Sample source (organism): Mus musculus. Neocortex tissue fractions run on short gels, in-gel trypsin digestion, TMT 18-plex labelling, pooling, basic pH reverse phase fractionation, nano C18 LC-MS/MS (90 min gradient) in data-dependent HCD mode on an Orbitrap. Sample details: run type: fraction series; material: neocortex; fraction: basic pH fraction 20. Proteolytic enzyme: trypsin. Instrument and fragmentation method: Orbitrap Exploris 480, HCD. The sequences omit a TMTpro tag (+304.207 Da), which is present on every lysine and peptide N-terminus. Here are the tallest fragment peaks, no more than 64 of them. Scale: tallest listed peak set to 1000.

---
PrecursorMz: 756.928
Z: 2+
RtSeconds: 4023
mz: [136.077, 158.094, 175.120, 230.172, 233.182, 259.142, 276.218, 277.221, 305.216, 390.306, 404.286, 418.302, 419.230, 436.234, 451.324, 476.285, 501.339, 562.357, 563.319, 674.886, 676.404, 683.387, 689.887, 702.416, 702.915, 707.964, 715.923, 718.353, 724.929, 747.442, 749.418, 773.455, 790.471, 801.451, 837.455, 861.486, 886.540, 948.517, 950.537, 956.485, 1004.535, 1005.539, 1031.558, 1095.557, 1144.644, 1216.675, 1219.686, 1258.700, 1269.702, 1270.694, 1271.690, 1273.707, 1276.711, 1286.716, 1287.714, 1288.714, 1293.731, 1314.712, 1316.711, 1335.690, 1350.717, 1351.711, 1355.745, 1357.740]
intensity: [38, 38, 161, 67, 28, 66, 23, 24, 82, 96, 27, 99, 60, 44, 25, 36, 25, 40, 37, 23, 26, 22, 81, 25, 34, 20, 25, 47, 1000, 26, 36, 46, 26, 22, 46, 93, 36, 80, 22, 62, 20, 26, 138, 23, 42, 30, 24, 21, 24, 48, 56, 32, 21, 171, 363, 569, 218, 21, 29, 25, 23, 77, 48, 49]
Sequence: LM(+15.99)SNALSTVTR
Reliability: very high, 99%
Molecular formula: C57[13C]7H114N16[15N]2O21S
Theoretical neutral mass: 1511.8302 Da
Bonds covered: 8 of 10
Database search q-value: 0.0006
Organism: Mus musculus
Neutral mass: 1511.841 Da
Ions assigned:
724.929 → prec-64^2
175.120 → y1
1031.558 → y10-64
418.302 → b1
390.306 → a1
861.486 → y8
305.216 → intact tag
948.517 → y9
259.142 → y2-17
837.455 → b5
773.455 → b5-64
158.094 → y1-17
563.319 → y5
476.285 → y4
886.540 → b6-64
747.442 → y7
676.404 → y6
501.339 → b2-64
702.416 → b4-64
1219.686 → b9-18
1095.557 → y10
950.537 → b6